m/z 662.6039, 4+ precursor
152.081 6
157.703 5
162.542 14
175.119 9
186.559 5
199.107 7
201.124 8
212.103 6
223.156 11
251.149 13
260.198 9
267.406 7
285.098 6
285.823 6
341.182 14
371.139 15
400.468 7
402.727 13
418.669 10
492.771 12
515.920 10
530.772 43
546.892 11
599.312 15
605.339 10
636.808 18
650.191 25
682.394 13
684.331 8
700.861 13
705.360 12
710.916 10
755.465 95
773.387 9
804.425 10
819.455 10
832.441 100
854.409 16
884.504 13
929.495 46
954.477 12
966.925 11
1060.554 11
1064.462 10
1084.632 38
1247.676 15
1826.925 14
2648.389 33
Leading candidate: HLGRPDGVPMPDKYSLEPVVAELK, 90%
Mods: none
Mass error: +1.0 ppm
Backbone bonds with an ion: 10 of 23
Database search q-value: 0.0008
From protein: Phosphoglycerate kinase (LOC113070089, A0A6P6MRK3)
Protein positions: 63-86
Neutral mass: 2646.386 Da
Order not shown by the fragments: H1-L2, G3-V8, P11-D12, S15-L16, P18-E22, L23-K24
What each peak is: 201.124 int(SL) | 223.156 a2 | 251.149 b2 | 260.198 y2 | 341.182 int(PDK) | 530.772 b10²⁺ | 636.808 b12²⁺ | 700.861 b13²⁺ | 755.465 y7 | 773.387 b14-H2O²⁺ | 832.441 b8 | 884.504 y8 | 929.495 b9 | 1060.554 b10 | 1084.632 y10 | 1247.676 y11

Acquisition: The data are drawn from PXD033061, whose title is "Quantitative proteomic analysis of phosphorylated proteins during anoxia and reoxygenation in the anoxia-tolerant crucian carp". The sample comes from Carassius carassius. Recorded for this sample: material: brain; extract: phosphopeptides (TiO2 enrichment). Cleaved with trypsin. The mass spectrometer was Q Exactive.